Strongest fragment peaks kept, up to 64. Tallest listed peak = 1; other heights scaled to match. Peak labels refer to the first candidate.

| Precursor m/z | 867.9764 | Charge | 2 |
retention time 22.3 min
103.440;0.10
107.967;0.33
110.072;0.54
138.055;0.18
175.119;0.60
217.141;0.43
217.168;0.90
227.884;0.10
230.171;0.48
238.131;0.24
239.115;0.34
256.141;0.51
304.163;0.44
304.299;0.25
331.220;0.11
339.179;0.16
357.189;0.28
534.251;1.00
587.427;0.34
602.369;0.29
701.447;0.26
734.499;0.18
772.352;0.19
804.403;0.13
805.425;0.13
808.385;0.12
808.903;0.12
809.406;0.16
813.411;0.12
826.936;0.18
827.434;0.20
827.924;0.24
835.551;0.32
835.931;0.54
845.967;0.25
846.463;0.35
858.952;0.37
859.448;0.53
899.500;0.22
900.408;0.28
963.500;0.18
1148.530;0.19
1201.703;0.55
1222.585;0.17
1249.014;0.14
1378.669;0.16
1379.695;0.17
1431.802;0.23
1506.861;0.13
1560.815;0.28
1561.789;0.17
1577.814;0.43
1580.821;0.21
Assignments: y1 +R = 175.119; y2 +E = 304.163; y4 +TE = 534.251; y8 = 900.408; y10 +FT = 1148.530; b1 +[+229.1629]-K[+229.1629] = 587.427; b2 +F = 734.499; b3 +T = 835.551; b7 = 1201.703; b9 +TE = 1431.802; b10 +E = 1560.815; p-NH3++ = 859.448; cleaved tag = 230.171
Potential peptides:
#1 [+229.1629]-K[+229.1629]FTPGPDTEER	0.99
Modifications: a TMT 6/10/11-plex tag on the N-terminus and a TMT 6/10/11-plex tag on K1 | Calculated mass: 1733.9354 Da | Error: +1.6 ppm | Matched intensity: 35% | Cleavages seen: 6 of 10 | From protein: Thiamine-triphosphatase (Thtpa, Q8CGV7) | Location: 11-21 | Observed mass: 1733.938 Da | Residues whose order the peaks leave open: P4-D7, T8-E9

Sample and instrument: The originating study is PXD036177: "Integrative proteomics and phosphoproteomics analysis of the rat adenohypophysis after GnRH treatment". The analysed material came from Rattus norvegicus. Sample conditions: material: adenohypophysis; multiplexed conditions: negative control and GnRH (gonadorelin) treated. Digest: trypsin. Fragmentation was carried out by HCD, with Q Exactive HF as the instrument.